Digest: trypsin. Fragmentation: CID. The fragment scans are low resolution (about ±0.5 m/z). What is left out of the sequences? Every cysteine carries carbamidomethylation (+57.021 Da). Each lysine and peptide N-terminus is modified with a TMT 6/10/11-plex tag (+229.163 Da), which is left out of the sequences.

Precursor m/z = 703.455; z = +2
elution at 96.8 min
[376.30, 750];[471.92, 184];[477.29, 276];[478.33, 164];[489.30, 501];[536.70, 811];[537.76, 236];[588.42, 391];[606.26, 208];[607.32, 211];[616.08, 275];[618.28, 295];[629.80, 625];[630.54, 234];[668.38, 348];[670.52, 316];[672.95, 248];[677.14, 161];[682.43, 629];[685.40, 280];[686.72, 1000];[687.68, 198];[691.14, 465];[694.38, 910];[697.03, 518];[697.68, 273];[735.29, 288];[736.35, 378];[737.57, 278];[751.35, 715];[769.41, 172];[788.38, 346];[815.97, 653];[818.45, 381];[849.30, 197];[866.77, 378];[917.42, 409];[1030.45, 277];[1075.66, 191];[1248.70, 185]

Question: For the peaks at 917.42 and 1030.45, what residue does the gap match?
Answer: The two peaks differ by 113.03; this matches leucine or isoleucine (L/I), residue mass 113.08.

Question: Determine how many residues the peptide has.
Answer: Residues: 9.

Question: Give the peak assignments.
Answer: y1 +K (376.30), y2 +L (489.30), y3 +V (588.42), y5 +SL (788.38), y8 +SSL (1075.66), b4 (618.28), b6 +SL (818.45), b7 +V (917.42), b8 +L (1030.45), a3 (477.29), prec-H2O^2 (694.38)

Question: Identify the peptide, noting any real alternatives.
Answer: TSSLSLVLK
Confidence: firm, 99%

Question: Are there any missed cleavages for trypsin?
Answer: No missed cleavages.

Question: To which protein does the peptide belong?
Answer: Protocadherin alpha 12 (Pcdha12, Q91Y18), residues 189 to 197.